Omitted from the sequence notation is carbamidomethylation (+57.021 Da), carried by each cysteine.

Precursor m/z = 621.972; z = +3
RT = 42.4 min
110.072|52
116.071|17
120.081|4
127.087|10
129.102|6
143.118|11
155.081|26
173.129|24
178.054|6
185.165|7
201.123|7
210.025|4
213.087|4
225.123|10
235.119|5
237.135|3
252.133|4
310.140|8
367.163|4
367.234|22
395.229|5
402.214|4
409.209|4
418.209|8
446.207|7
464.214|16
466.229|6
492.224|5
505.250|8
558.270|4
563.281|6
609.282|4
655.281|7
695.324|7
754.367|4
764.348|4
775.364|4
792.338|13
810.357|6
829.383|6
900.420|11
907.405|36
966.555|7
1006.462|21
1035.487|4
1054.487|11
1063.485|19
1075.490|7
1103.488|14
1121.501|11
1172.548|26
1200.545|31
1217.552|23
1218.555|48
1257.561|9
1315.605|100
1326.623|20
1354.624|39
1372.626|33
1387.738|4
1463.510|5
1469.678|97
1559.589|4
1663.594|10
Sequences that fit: {"(-17.03)-QLGLPGPPDVPDHAAYHP": "high"}
PTMs: cyclisation to pyroglutamate on the N-terminus | Chemical formula: C86H122N22O25 | Monoisotopic mass: 1862.8951 Da | Share of listed intensity explained: 67% | Backbone bonds with an ion: 11 of 17 | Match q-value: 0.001 | Species: Homo sapiens | Neutral mass: 1862.894 Da
Peak identities: immonium H 110.072 | y1 116.071 | PG-CO internal 127.087 | PG internal 155.081 | PD internal 213.087 | b2 225.123 | y2-H2O 235.119 | PGP internal 252.133 | PPD internal 310.140 | GPPD internal 367.163 | a4 367.234 | b4 395.229 | PPDV internal 409.209 | PGPPD internal 464.214 | PDHAA internal 492.224 | y5 558.270 | PGPPDV internal 563.281 | PDHAAY internal 655.281 | y6 695.324 | y7-H2O 792.338 | y7 810.357 | y8 907.405 | y10-H2O 1103.488 | y10 1121.501 | y11-H2O 1200.545 | y11 1218.555 | y12 1315.605 | y13-H2O 1354.624 | y13 1372.626 | y14 1469.678

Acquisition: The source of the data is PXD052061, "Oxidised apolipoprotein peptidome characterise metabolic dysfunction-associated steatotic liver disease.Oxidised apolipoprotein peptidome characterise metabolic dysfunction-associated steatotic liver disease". Organism of origin: Homo sapiens. No protease was added before measurement. Instrument for these spectra: Q Exactive.